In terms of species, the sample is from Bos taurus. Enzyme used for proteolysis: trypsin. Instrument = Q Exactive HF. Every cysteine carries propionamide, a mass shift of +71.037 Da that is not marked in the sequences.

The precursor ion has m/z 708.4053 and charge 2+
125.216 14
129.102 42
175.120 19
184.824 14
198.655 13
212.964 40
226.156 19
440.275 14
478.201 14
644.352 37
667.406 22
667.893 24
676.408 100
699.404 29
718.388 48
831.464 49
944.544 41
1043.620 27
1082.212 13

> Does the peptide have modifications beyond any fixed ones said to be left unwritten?
Yes, it bears oxidation on M3.

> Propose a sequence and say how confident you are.
#1 KPM(ox)VILGSSALQR: firm, 99%

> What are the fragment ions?
676.408 (p-CH4SO++), 831.464 (y8), 718.388 (y7), 944.544 (y9), 644.352 (y12++), 699.404 (p-H2O++), 1043.620 (y10), 175.120 (y1), 226.156 (b2)

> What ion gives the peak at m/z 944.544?
For m/z 944.544, the assignment is y9: the last 9 residues (ILGSSALQR), charge 1+.

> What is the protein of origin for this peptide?
NADH-ubiquinone oxidoreductase 75 kDa subunit, mitochondrial (NDUFS1, P15690), residues 471 to 483.

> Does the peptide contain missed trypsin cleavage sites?
None.